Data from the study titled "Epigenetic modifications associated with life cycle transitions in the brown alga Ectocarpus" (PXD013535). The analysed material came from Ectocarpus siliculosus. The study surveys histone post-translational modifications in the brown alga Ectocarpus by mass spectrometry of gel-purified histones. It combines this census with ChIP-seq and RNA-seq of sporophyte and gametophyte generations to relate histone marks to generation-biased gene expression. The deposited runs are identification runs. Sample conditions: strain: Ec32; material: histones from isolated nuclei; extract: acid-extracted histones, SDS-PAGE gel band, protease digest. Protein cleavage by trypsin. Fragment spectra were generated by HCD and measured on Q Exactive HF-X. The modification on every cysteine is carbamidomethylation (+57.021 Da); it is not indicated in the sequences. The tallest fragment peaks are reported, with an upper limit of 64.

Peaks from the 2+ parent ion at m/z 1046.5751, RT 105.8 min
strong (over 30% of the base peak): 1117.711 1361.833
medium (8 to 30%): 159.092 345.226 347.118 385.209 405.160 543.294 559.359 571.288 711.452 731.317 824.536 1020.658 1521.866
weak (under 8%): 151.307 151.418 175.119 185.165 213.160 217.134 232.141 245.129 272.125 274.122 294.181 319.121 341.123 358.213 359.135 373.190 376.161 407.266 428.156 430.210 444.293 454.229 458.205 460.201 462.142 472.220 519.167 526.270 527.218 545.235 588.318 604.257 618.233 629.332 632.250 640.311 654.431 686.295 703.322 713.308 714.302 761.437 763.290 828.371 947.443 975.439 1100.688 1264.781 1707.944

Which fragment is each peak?
159.092 imm W, 175.119 y1+, 185.165 a2+, 213.160 b2+, 217.134 internal PF-CO, 232.141 y2+, 245.129 internal PF, 272.125 internal VGD, 294.181 internal PPV, 319.121 internal WC-CO, 345.226 y3+, 347.118 internal WC, 359.135 internal GDW, 385.209 b4+, 405.160 internal CPF, 407.266 internal PPVL, 444.293 y4+, 458.205 internal VGDW, 462.142 internal DWC, 519.167 internal GDWC, 543.294 a5+, 559.359 y11++, 571.288 b5+, 654.431 y6+, 703.322 a6+, 711.452 y7+, 713.308 b6-H2O+, 731.317 b6+, 761.437 y14++, 824.536 y8+, 828.371 b7+, 947.443 a8+, 975.439 b8+, 1020.658 y10+, 1100.688 y11-NH3+, 1117.711 y11+, 1264.781 y12+, 1361.833 y13+, 1521.866 y14+, 1707.944 y15+

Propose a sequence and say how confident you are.
LVGDWCPFPPVLGPLVLGR (secure, 99%)

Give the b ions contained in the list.
b2, b4, b5, b6, b7 and b8.